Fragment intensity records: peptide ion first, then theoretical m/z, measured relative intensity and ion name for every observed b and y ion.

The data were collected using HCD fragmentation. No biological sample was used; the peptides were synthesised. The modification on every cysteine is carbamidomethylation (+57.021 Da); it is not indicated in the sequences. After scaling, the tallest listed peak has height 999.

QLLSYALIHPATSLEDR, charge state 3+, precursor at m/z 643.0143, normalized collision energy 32
175.119;131 <y1>
242.150;139 <b2>
290.146;90 <y2>
355.234;74 <b3>
419.188;13 <y3>
442.266;9 <b4>
444.725;138 <y8 2+>
513.254;233 <y9 2+>
532.273;20 <y4>
569.796;37 <y10 2+>
619.305;37 <y5>
626.338;77 <y11 2+>
661.857;187 <y12 2+>
720.352;95 <y6>
743.388;130 <y13 2+>
786.904;235 <y14 2+>
789.451;4 <b7>
791.389;102 <y7>
843.446;173 <y15 2+>
888.442;999 <y8>
899.989;20 <y16 2+>
1025.501;312 <y9>
1138.585;84 <y10>
1251.669;22 <y11>
1322.706;12 <y12>

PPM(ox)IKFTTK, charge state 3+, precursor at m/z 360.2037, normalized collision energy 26
147.113;161 <y1>
175.108;7 <y3 2+>
195.113;12 <b2>
248.160;119 <y2>
248.642;35 <y4 2+>
292.167;9 <b5 2+>
312.689;10 <y5 2+>
342.148;115 <b3>
349.208;147 <y3>
365.701;25 <b6 2+>
369.231;12 <y6 2+>
416.225;26 <b7 2+>
442.749;71 <y7 2+>
455.232;82 <b4>
466.749;16 <b8 2+>
491.276;999 <y8 2+>
496.277;228 <y4>
583.327;36 <b5>
624.372;77 <y5>
730.396;7 <b6>
737.456;113 <y6>
884.491;41 <y7>

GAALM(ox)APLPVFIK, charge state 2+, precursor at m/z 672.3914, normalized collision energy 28
129.066;81 <b2>
147.113;198 <y1>
200.103;414 <b3>
260.197;103 <y2>
313.187;160 <b4>
407.265;213 <y3>
460.222;231 <b5>
516.302;68 <y9 2+>
531.260;225 <b6>
572.844;157 <y10 2+>
603.386;356 <y5>
643.881;205 <y12 2+>
741.396;83 <b8>
813.523;999 <y7>
884.560;700 <y8>
937.518;78 <b10>
1031.596;583 <y9>

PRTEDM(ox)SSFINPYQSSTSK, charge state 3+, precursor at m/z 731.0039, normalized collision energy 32
147.113;101 <y1>
234.145;60 <y2>
254.161;48 <b2>
335.193;41 <y3>
373.661;121 <b6 2+>
417.177;52 <b7 2+>
422.225;90 <y4>
449.219;259 <y8 2+>
460.693;73 <b8 2+>
484.251;39 <b4>
506.241;44 <y9 2+>
509.257;268 <y5>
534.227;83 <b9 2+>
599.278;125 <b5>
637.315;222 <y6>
746.314;117 <b6>
800.378;202 <y7>
833.346;66 <b7>
897.431;999 <y8>
920.378;295 <b8>
1011.474;459 <y9>
1067.446;544 <b9>
1124.558;91 <y10>
1180.530;123 <b10>
1294.573;86 <b11>

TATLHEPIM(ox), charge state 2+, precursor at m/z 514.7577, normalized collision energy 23
166.053;992 <y1>
173.092;291 <b2>
274.140;52 <b3>
279.137;55 <y2>
375.693;24 <b7 2+>
376.190;126 <y3>
428.715;102 <y7 2+>
432.235;35 <b8 2+>
464.234;33 <y8 2+>
505.233;106 <y4>
524.283;63 <b5>
642.292;73 <y5>
653.325;180 <b6>
750.378;72 <b7>
755.376;98 <y6>
856.423;600 <y7>
863.462;999 <b8>
927.460;40 <y8>

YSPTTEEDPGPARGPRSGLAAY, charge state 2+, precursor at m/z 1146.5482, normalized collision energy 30
182.081;1 <y1>
251.103;1 <b2>
253.118;1 <y2>
449.203;3 <b4>
550.251;1 <b5>
608.333;2 <y12 2+>
636.844;2 <y13 2+>
679.293;3 <b6>
685.370;999 <y14 2+>
742.884;13 <y15 2+>
807.405;10 <y16 2+>
834.447;5 <y8>
856.405;4 <b16 2+>
891.468;13 <y9>
922.450;2 <y18 2+>
923.363;41 <b8>
1021.500;5 <y20 2+>
1056.011;6 <b21 2+>
1065.016;16 <y21 2+>
1369.734;47 <y14>
1401.628;3 <b13>

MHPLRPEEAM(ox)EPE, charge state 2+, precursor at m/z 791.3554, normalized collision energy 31
148.060;55 <y1>
245.113;730 <y2>
269.107;999 <b2>
374.156;25 <y3>
604.781;36 <b10 2+>
635.345;35 <b5>
669.302;60 <b11 2+>
990.483;39 <b8>
1061.520;39 <b9>
1208.555;54 <b10>
1313.604;466 <y11>
1337.598;144 <b11>

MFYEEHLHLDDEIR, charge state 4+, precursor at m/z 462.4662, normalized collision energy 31
175.119;319 <y1>
279.116;84 <b2>
288.203;748 <y2>
380.695;32 <y6 2+>
383.200;43 <y9 3+>
417.246;390 <y3>
426.214;26 <y10 3+>
449.225;257 <y7 2+>
505.767;131 <y8 2+>
523.583;232 <y12 3+>
532.273;576 <y4>
572.606;68 <y13 3+>
574.296;483 <y9 2+>
638.818;378 <y10 2+>
647.299;858 <y5>
703.339;846 <y11 2+>
760.384;711 <y6>
784.871;875 <y12 2+>
897.442;999 <y7>
1010.527;369 <y8>
1147.585;41 <y9>

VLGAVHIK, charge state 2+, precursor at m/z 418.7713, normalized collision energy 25
147.113;45 <y1>
213.160;375 <b2>
248.666;1 <y4 2+>
260.197;24 <y2>
270.181;34 <b3>
284.184;3 <y5 2+>
289.176;1 <b6 2+>
312.695;32 <y6 2+>
341.218;12 <b4>
345.719;1 <b7 2+>
369.237;212 <y7 2+>
397.256;66 <y3>
440.287;3 <b5>
496.324;42 <y4>
567.361;31 <y5>
577.346;11 <b6>
624.383;999 <y6>
690.430;7 <b7>
737.467;179 <y7>